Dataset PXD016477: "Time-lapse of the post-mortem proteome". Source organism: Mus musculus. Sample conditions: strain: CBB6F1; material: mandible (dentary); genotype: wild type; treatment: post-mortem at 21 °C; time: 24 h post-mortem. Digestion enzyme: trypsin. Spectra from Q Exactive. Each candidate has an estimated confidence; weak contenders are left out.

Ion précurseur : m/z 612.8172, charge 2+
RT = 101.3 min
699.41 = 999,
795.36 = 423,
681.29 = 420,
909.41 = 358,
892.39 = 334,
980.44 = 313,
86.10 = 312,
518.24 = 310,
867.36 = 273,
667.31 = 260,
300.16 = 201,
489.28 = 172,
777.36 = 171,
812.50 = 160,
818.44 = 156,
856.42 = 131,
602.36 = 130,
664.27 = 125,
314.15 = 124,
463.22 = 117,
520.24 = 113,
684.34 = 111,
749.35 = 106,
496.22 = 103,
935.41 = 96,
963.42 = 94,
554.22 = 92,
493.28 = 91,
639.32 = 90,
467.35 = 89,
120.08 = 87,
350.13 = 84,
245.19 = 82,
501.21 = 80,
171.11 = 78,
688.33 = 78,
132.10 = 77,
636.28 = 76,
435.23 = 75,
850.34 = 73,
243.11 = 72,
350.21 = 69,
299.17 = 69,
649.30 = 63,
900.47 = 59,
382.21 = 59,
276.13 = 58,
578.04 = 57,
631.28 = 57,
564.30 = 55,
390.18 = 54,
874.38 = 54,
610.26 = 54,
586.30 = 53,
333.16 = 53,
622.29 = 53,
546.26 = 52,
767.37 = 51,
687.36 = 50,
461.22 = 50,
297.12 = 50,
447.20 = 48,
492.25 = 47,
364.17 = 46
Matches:
* LGEYGFQNAIL (fair)
* LGEYGFQNALI (speculative)
These differ only by I and L, which have the same mass.
Measured neutral mass: 1223.620 Da
Assignments (first sequence): 132.10: y1 +L | 245.19: y2 +I | 171.11: b2 +LG | 300.16: b3 +E | 463.22: b4 +Y | 520.24: b5 +G | 667.31: b6 +F | 795.36: b7 +Q | 909.41: b8 +N | 980.44: b9 +A | 649.30: b6-H2O | 777.36: b7-H2O | 892.39: b8-NH3 | 963.42: b9-NH3 | 435.23: a4 | 492.25: a5 | 639.32: a6 | 767.37: a7 | 299.17: int. NAI | 314.15: int. QNA | 333.16: int. GFQ | 350.13: int. GEY | 390.18: int. FQN | 447.20: int. GFQN | 461.22: int. FQNA | 496.22: int. YGFQ | 86.10: immonium L/I | 120.08: immonium F